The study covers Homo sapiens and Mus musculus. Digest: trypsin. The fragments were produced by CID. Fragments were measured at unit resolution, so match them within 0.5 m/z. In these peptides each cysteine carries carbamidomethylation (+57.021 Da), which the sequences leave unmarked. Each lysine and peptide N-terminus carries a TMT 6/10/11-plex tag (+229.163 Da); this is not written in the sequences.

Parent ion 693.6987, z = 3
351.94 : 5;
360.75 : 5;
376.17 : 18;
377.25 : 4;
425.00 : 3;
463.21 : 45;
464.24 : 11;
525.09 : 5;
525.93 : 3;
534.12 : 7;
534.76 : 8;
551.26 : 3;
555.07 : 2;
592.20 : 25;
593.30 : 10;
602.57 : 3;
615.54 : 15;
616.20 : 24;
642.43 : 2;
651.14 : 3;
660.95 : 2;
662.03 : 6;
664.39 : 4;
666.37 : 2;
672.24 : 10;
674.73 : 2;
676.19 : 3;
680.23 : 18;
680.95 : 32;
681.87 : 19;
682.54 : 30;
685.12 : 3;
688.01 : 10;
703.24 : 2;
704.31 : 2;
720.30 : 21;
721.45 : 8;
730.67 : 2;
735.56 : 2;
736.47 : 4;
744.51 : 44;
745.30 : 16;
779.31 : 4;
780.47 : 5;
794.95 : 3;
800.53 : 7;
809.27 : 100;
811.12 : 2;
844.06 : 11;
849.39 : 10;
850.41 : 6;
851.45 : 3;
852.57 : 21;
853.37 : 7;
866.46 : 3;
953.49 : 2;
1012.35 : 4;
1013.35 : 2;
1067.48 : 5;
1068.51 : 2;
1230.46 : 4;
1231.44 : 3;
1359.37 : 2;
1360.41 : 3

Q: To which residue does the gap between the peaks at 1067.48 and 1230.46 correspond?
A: Gap of 162.98 observed, consistent with residue mass 163.06 for tyrosine (Y).

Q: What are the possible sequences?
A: HLAIDSSNYEQESK (99%)

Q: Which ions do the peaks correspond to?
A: y4++ = 360.75, y1 = 376.17, y1 isotope = 377.25, y2 = 463.21, y2 isotope = 464.24, b3 = 551.26, y3 = 592.20, y3 isotope = 593.30, b9++ = 616.20, b4 = 664.39, b10++ = 680.23, y4 = 720.30, y4 isotope = 721.45, b11++ = 744.51, b5 = 779.31, b12++ = 809.27, y5 = 849.39, y5 isotope = 850.41, b13++ = 852.57, b6 = 866.46, b7 = 953.49, y6 = 1012.35, y6 isotope = 1013.35, b8 = 1067.48, b8 isotope = 1068.51, b9 = 1230.46, b9 isotope = 1231.44

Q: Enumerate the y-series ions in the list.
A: y1, y2, y3, y4, y5 and y6.